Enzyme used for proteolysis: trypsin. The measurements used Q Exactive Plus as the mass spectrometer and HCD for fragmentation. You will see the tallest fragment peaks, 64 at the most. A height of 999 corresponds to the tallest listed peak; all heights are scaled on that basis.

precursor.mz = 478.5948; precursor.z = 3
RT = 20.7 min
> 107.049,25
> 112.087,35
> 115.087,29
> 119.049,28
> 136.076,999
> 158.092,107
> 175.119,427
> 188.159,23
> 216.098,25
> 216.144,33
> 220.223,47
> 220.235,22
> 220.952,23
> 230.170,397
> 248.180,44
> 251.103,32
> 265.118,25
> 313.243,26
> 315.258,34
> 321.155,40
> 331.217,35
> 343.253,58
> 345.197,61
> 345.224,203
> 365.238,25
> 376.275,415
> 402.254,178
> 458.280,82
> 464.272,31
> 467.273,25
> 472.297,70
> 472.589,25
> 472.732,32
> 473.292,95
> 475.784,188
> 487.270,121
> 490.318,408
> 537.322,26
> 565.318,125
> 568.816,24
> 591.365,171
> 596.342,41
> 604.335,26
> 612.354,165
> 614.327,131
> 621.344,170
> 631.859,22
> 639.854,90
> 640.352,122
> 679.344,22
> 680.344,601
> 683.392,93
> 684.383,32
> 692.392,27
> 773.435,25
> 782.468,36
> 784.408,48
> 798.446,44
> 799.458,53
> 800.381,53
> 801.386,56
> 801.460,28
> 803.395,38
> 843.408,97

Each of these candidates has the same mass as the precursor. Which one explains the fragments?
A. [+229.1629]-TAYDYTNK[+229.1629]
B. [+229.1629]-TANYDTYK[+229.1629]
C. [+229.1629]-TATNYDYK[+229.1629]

Select A ([+229.1629]-TAYDYTNK[+229.1629]). Count the b and y ions that match: 8 for A, 3 for B and 3 for C.

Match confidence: 99%
Fragment annotation:
m/z 376.275: y1 +K[+229.1629]
m/z 490.318: y2 +N
m/z 591.365: y3 +T
m/z 331.217: b1 +[+229.1629]-T
m/z 402.254: b2 +A
m/z 565.318: b3 +Y
m/z 680.344: b4 +D
m/z 843.408: b5 +Y
m/z 473.292: y2-17
m/z 537.322: a3
m/z 472.589: prec-18^3
m/z 216.098: int. TN
m/z 265.118: int. YT
m/z 136.076: imm(Y)
m/z 230.170: whole tag